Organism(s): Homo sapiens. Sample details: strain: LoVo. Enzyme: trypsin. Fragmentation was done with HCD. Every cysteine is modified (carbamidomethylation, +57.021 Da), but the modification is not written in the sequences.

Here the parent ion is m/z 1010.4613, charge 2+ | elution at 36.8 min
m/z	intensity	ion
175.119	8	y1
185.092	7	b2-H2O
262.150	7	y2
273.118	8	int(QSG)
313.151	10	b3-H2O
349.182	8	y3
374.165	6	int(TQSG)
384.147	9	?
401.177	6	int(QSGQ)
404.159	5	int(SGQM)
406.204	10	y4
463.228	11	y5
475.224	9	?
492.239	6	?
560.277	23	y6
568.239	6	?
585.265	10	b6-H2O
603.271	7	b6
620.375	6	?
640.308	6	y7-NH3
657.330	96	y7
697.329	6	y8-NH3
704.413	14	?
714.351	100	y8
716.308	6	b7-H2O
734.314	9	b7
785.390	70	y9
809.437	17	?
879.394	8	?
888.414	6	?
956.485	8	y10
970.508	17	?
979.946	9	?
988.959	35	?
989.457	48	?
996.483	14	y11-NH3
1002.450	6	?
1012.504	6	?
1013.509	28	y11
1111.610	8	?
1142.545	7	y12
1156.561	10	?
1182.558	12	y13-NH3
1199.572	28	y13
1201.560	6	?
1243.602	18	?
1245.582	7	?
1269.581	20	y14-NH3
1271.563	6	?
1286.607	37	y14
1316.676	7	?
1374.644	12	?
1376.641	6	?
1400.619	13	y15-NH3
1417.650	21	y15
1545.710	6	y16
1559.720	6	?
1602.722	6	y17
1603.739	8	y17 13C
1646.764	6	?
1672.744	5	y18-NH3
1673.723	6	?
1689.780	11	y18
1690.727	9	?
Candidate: TTQSGQMSGEGK(+43.01)AGPPGGSSR [0.99]
Modifications: carbamylation on K12
Elemental formula: C78H130N28O33S
Mass error: +0.2 ppm
Explained intensity: 67%
Taxon: Homo sapiens
Neutral mass: 2018.908 Da
Residues whose order the peaks leave open: T1-Q3